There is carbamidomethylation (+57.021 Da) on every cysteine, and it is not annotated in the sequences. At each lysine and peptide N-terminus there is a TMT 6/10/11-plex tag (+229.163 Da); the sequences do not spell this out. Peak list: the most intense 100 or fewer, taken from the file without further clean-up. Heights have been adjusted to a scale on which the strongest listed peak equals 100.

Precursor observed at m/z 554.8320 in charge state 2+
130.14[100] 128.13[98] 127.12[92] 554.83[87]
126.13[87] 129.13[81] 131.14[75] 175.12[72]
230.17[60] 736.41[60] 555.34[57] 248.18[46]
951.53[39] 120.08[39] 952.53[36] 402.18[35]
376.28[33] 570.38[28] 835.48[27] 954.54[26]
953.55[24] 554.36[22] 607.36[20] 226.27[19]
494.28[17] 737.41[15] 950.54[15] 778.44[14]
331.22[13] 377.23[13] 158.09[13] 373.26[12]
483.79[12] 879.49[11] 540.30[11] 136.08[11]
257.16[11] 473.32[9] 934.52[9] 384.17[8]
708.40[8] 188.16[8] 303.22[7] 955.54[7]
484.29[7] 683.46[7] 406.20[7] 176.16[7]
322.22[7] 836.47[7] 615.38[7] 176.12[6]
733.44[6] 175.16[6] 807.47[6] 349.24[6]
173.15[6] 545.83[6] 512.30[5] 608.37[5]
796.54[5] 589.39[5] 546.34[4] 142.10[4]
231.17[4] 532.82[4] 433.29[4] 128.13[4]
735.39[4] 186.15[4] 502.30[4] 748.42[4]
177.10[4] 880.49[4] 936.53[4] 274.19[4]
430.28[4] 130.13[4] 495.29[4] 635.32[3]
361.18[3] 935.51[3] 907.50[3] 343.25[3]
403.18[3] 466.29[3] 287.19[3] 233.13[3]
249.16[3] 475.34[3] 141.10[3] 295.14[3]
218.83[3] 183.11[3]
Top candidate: TYLEVVR
Confidence in the match: very strong
Modifications: only the fixed ones
Chemical formula: C48[13C]4H86N11[15N]O14
Calculated mass: 1107.6491 Da
Precursor mass error: +0.3 ppm
Share of listed intensity explained: 64%
Backbone bonds with an ion: 6 of 6
Organism: Homo sapiens
Residues the ladder does not order: none
Marked peaks: 175.12 y(1); 274.19 y(2); 373.26 y(3); 502.30 y(4); 615.38 y(5); 778.44 y(6); 331.22 b(1); 494.28 b(2); 607.36 b(3); 736.41 b(4); 835.48 b(5); 158.09 y(1)-NH3; 257.16 y(2)-NH3; 484.29 y(4)-H2O; 303.22 a(1); 466.29 a(2); 545.83 parent-H2O²⁺; 554.83 parent²⁺; 406.20 internal YLE; 136.08 Y immonium; 230.17 cleaved tag; 126.13 reporter; 127.12 reporter; 128.13 reporter; 128.13 reporter; 129.13 reporter; 130.13 reporter; 130.14 reporter; 131.14 reporter; 176.12 y(1) 13C; 231.17 cleaved tag 13C; 495.29 b(2) 13C; 555.34 parent²⁺ 13C; 608.37 b(3) 13C; 737.41 b(4) 13C

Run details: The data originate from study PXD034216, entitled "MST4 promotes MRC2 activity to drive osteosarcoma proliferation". Material from Homo sapiens was analysed. Sample details: strain: SaOS-2; material: osteosarcoma cells; tmt mix: MST4 overexpression and empty vector control, three replicates each. Digested with trypsin. The spectra come from Orbitrap Fusion, and fragmentation was by HCD.